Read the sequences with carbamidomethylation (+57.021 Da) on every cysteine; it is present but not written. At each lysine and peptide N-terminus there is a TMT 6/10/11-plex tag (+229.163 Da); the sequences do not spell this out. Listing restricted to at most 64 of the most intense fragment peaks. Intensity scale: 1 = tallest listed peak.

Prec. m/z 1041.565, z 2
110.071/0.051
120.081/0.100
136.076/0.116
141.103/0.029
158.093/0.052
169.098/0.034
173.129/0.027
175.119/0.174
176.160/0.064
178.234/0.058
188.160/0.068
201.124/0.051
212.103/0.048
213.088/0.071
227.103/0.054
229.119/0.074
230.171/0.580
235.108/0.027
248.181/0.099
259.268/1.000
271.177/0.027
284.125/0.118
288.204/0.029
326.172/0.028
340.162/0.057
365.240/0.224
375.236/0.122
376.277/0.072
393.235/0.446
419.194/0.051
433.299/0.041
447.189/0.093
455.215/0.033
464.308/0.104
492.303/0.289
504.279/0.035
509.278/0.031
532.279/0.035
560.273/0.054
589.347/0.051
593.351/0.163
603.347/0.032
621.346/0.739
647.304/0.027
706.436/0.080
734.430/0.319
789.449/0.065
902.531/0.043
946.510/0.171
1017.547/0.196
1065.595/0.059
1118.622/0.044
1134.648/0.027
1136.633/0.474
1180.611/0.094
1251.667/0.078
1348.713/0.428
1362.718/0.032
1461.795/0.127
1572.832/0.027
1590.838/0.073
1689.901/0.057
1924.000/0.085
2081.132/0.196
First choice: YVELPDAYISVVESLR - 0.99
Formula: C93[13C]4H153N20[15N]O29
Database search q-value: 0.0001
Neutral mass: 2081.115 Da
What each peak is:
621.346	b_3
230.171	tag ion
1136.633	y_10
393.235	b_1
1348.713	y_12
734.430	b_4
492.303	b_2
365.240	a_1
1017.547	b_7
175.119	y_1
946.510	b_6
593.351	a_3
1461.795	y_13
375.236	y_3
284.125	int(PDA)
136.076	immonium Y
464.308	a_2
1180.611	b_8
447.189	int(PDAY)
706.436	a_4
1251.667	y_11
229.119	int(VE)
1590.838	y_14
213.088	int(PD)
789.449	y_7
1065.595	y_9
1689.901	y_15
560.273	int(PDAYI)
158.093	y_1-NH3
201.124	int(IS)
1118.622	y_10-H2O
902.531	y_8
504.279	y_4
455.215	int(ELPD)
603.347	y_5
1362.718	b_10-H2O
288.204	y_2
326.172	int(LPD)
1572.832	y_14-H2O
647.304	int(PDAYIS)
271.177	y_2-NH3
173.129	int(IS-CO)
235.108	int(AY)

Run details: Species: Bacillus subtilis PY79. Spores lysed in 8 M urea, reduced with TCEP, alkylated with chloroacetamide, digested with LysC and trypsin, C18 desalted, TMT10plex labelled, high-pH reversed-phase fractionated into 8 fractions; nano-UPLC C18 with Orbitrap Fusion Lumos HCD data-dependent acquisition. The sample: strain: PY79; material: mature spores; extract: high pH reversed-phase peptide fraction; fraction: 4. Peptides were produced with trypsin as the protease.